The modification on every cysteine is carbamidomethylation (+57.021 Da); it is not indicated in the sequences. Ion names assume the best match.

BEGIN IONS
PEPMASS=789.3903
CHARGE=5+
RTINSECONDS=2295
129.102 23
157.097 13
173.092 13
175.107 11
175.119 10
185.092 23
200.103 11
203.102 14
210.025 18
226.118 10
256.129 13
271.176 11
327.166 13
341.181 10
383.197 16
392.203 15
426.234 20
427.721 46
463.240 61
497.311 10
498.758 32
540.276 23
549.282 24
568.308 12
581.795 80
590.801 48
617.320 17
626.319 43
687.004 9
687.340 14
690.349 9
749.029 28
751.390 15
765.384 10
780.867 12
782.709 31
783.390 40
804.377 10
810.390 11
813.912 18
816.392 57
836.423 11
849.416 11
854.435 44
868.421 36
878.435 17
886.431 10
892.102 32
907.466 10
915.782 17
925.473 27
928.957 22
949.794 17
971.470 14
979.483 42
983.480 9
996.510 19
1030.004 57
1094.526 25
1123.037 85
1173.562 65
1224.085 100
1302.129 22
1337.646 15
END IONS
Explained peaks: internal GV-CO at 129.10, internal GV at 157.10, internal AT at 173.09, internal TT-CO at 175.11, y1 at 175.12, internal TT-H2O at 185.09, internal AAG at 200.10, internal TT at 203.10, internal PAG at 226.12, b4 at 327.17, b5 at 426.23, b7 at 568.31, y10^2+ at 617.32, y17^3+ at 687.00, y17^3+ isotope at 687.34, y19^3+ at 749.03, b10-H2O at 765.38, y20^3+ at 782.71, y13^2+ at 813.91, y21^3+ at 816.39, b11-H2O at 836.42, y22^3+ at 849.42, b11 at 854.44, y23^3+ at 868.42, y14^2+ at 878.44, y24^3+ at 892.10, b12-H2O at 907.47, y25^3+ at 915.78, b12 at 925.47, y15^2+ at 928.96, b31^3+ at 949.79, y16^2+ at 979.48, b13 at 996.51, y17^2+ at 1030.00, y18^2+ at 1094.53, y19^2+ at 1123.04, y20^2+ at 1173.56, y21^2+ at 1224.09, y23^2+ at 1302.13, y24^2+ at 1337.65
Assignment: TPAGVAAGTGAAATTAAGVTTGETTTEQQHHESLGEHLRR, 75% / PTAGVAAGTGAAATTAAGVTTGETTTEQQHHESLGEHLRR, 25%
Two adjacent residues could be the other way round.

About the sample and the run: Sample conditions: organism: Brassica napus; material: rapeseed protein isolate; extract: alkaline extraction, acid precipitation, soluble at pH 7.2, ultrafiltration 3 kDa. Protease: trypsin. The measurements used Orbitrap Exploris 480 as the mass spectrometer and HCD for fragmentation.